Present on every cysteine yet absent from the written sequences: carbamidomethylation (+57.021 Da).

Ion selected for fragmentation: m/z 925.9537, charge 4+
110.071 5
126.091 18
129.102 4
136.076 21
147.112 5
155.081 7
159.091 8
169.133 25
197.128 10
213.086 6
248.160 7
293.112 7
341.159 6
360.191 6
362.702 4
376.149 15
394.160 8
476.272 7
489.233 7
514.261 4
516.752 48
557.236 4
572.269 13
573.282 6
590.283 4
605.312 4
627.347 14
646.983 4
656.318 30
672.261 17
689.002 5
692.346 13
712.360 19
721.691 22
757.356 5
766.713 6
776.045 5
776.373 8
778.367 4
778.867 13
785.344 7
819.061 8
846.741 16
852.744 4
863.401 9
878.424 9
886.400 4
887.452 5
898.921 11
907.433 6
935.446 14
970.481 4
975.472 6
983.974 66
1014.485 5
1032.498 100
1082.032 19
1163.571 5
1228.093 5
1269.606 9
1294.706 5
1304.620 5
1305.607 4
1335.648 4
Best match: RVEELPYSQSDFHHAK[Acetyl]PVYETLPGWSEDITK
Estimated probability: 99%
Next best: nothing close
Modifications: acetylation on K16 | Mass error: +0.3 ppm | Bonds covered: 19 of 30 | From protein: Adenylosuccinate synthetase (purA, Q9X8P6) | Observed mass: 3699.786 Da
Peak assignments: 147.112 is y1, 248.160 is y2, 476.272 is y4, 605.312 is y5, 692.346 is y6, 878.424 is y7, 935.446 is y8, 1032.498 is y9, 516.752 is y9^2, 514.261 is b4, 627.347 is b5, 362.702 is b6^2, 1304.620 is b11, 863.401 is b14^2, 898.921 is b15^2, 983.974 is b16^2, 656.318 is b16^3, 1082.032 is b18^2, 721.691 is b18^3, 1163.571 is b19^2, 776.045 is b19^3, 1228.093 is b20^2, 819.061 is b20^3, 852.744 is b21^3, 129.102 is y1-H2O, 1014.485 is y9-H2O, 1269.606 is b21-H2O^2, 155.081 is internal PG, 169.133 is internal PV-CO, 197.128 is internal PV, 293.112 is internal YE, 341.159 is internal PGW, 360.191 is internal PVY, 376.149 is internal YET-H2O, 394.160 is internal YET, 489.233 is internal PVYE, 557.236 is internal PGWSE, 590.283 is internal PVYET, 672.261 is internal PGWSED, 110.071 is imm(H), 126.091 is imm(K(ac)-NH3), 136.076 is imm(Y), 159.091 is imm(W), 776.373 is b19^3 isotope

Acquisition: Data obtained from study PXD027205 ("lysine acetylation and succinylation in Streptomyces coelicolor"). Sample source (organism): Streptomyces coelicolor. Sample conditions: strain: M145; material: mycelium cells; medium: TSB with 50 mM glucose; time: log phase, 2 days. The proteins underwent trypsin digestion. Mass spectrometer: Q Exactive HF-X. Fragmentation method: HCD.